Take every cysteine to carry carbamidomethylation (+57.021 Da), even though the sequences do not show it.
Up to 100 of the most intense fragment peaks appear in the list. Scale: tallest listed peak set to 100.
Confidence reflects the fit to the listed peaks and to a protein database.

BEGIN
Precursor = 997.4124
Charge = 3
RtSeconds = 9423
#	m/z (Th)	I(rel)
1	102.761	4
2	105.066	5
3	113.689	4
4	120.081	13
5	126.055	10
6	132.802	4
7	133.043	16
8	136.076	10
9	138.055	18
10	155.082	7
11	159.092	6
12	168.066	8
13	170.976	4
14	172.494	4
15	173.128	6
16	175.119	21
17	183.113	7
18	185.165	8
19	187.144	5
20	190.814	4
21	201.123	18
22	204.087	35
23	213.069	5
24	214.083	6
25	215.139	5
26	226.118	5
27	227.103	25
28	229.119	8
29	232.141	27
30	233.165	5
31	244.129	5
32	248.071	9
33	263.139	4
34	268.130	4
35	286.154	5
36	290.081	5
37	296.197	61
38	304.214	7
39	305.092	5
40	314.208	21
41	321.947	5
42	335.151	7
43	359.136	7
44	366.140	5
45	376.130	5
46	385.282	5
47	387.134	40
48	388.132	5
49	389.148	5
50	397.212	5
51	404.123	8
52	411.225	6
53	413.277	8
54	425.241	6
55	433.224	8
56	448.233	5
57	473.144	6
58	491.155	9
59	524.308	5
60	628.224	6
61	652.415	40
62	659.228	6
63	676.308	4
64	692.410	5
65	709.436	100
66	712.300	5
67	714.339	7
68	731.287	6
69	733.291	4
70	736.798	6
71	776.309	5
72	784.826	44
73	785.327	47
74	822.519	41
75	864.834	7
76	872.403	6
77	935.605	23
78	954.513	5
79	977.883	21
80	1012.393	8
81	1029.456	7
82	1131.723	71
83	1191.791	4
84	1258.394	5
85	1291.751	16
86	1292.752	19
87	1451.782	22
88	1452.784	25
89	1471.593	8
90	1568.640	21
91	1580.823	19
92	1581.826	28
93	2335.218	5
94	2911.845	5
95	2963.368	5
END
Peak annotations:
175.119,y1+ +R
335.151,y2+ +C
448.233,y3+ +L
714.339,y5+ +EH
1029.456,y7+ +WE
1471.593,y11+
1568.640,y12+ +P
784.826,y12++
864.834,y13++ +C
977.883,y15++ +PE
248.071,b2+ +SC
305.092,b3+ +G
376.130,b4+ +A
491.155,b5+ +D
776.309,b7+ +WV
473.144,b5-H2O+
659.228,b6-H2O+
120.081,F immonium
133.043,C(cam) immonium
159.092,W immonium
785.327,y12++ isotope
Ranking:
1. SCGADWVFIPECPPDDDWEEHLCR - high
Mass error: +1.6 ppm; Matched intensity: 22%; Backbone bonds with an ion: 14 of 23; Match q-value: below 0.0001; Protein match: ATP-dependent 6-phosphofructokinase, muscle type (PFKM, P08237); Taxon: Homo sapiens; Precursor neutral mass: 2989.215 Da; Specificity: one end was not made by the enzyme; Residues whose order the peaks leave open: S1-C2, W6-V7, F8-I9, P10-E11, P14-D17, W18-E19, E20-H21

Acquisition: The sample derives from Homo sapiens. Experimental condition: material: brain microvessels; extract: tryptic peptides (FASP). Proteolytic enzyme: trypsin. Measured on Q Exactive HF (HCD).